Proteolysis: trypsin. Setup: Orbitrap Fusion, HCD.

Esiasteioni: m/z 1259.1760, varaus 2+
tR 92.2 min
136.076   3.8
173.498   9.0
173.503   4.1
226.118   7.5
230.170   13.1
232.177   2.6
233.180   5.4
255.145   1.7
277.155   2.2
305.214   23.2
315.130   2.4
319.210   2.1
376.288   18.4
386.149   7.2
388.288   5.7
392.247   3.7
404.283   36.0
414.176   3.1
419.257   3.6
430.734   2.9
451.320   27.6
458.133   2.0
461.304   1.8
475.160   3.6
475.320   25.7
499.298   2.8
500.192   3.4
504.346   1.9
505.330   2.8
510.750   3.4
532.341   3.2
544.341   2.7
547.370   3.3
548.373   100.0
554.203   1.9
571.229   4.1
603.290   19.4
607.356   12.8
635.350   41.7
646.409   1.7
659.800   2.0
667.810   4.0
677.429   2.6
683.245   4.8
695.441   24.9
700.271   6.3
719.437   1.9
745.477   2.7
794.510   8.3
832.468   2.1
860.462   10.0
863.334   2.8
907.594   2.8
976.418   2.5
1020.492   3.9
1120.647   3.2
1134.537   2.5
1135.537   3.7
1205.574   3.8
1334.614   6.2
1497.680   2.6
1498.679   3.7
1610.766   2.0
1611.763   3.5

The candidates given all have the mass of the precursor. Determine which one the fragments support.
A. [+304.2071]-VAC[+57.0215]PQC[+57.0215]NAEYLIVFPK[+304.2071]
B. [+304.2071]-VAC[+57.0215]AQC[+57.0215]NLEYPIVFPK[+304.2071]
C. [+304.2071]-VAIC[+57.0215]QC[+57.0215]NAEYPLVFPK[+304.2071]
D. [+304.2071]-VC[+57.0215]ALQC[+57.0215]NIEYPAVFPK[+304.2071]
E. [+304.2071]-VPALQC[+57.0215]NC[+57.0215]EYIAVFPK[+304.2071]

A, i.e. [+304.2071]-VAC[+57.0215]PQC[+57.0215]NAEYLIVFPK[+304.2071]. Ion matches (b and y): 15 for A, 9 for B, 8 for C, 6 for D and 5 for E.

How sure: secure
Matched peaks: immonium Y 136.076 | int. PQ 226.118 | int. YL 277.155 | tag ion 305.214 | int. NAE 315.130 | a1 376.288 | int. C[+57.0215]PQ 386.149 | b1 404.283 | y1 451.320 | int. C[+57.0215]NAE 475.160 | b2 475.320 | int. PQC[+57.0215]N 500.192 | y2 548.373 | int. PQC[+57.0215]NA 571.229 | a3 607.356 | b3 635.350 | y3-H2O 677.429 | y3 695.441 | int. PQC[+57.0215]NAE 700.271 | y4 794.510 | a5 832.468 | b5 860.462 | y5 907.594 | b6 1020.492 | b7 1134.537 | b8 1205.574 | b9 1334.614 | b10 1497.680 | b10+i 1498.679 | b11 1610.766 | b11+i 1611.763